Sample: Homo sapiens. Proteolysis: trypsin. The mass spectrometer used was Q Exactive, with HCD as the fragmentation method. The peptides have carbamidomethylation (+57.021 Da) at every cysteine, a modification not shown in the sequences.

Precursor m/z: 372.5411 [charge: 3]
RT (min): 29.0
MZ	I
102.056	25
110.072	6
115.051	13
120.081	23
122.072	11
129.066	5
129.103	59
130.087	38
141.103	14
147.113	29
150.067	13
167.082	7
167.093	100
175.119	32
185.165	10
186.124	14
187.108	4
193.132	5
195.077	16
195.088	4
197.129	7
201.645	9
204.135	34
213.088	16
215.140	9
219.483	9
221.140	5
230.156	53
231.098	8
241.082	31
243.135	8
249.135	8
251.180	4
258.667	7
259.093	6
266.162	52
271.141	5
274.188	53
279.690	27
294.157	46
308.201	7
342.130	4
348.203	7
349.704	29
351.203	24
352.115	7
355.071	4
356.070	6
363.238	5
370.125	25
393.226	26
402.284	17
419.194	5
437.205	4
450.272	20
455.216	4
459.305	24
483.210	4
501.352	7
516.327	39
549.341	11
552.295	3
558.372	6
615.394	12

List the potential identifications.
EEELVK[+114.0429]VR
Chance of being right: 99%
Competing matches: -

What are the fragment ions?
a1 102.056
y1 175.119
a2 231.098
b2-H2O 241.082
y3++ 258.667
b2 259.093
y2 274.188
y4++ 308.201
b3-H2O 370.125
b4-H2O 483.210
y3 516.327
y4 615.394